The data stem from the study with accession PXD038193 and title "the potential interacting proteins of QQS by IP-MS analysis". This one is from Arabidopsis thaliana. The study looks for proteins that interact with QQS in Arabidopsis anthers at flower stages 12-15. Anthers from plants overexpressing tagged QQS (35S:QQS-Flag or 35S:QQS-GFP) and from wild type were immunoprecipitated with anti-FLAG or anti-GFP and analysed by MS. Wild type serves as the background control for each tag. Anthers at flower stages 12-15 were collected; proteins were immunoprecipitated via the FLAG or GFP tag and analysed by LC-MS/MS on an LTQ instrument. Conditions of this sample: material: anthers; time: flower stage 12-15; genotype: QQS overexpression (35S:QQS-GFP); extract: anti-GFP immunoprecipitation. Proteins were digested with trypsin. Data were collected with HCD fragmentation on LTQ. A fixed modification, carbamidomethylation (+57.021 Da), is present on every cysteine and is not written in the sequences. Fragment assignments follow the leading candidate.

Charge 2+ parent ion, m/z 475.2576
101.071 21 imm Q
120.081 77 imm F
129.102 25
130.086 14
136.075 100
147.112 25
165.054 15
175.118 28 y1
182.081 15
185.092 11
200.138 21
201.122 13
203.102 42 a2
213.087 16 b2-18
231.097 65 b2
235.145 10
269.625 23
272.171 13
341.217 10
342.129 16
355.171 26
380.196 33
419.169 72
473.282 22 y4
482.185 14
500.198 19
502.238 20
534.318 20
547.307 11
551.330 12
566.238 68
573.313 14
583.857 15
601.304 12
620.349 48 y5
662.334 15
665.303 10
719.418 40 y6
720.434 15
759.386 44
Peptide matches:
1. TEVFGIQR, secure, 99%
PTMs: none
Chemical formula: C42H68N12O13
Monoisotopic mass: 948.5029 Da
Precursor mass error: -2.3 ppm
Share of listed intensity explained: 33%
Bonds covered: 4 of 7
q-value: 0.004
Neutral mass: 948.501 Da